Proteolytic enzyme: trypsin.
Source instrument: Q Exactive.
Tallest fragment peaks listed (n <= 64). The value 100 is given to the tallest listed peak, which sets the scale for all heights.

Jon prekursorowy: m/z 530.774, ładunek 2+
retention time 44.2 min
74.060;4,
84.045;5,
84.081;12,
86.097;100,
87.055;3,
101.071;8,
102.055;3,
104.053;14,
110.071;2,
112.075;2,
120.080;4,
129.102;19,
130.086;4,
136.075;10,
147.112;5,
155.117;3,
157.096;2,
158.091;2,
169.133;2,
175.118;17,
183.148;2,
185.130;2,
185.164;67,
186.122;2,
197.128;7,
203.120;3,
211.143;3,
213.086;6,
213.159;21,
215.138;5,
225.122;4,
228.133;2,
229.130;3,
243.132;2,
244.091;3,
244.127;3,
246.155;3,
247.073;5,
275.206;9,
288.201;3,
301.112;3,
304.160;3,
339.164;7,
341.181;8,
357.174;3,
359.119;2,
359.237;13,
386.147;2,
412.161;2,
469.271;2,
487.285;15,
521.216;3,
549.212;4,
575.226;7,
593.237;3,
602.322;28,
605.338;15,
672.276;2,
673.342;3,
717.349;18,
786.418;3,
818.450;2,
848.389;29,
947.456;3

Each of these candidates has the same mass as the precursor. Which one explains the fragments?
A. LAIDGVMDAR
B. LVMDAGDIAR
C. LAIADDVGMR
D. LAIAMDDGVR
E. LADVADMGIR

Option B, LVMDAGDIAR. Matched ions (b and y): 4 for A, 8 for B, 3 for C, 3 for D and 4 for E.

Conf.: almost certain, 99%
Explained peaks: 86.097 Imm-L/I, 104.053 Imm-M, 158.091 y(1)-NH3, 175.118 y(1), 185.164 a(2), 213.159 b(2), 229.130 y(2)-NH3, 244.091 int DAG, 246.155 y(2), 247.073 int MD, 357.174 int AGDI, 359.119 int DAGD, 359.237 y(3), 602.322 y(6), 717.349 y(7), 848.389 y(8), 947.456 y(9)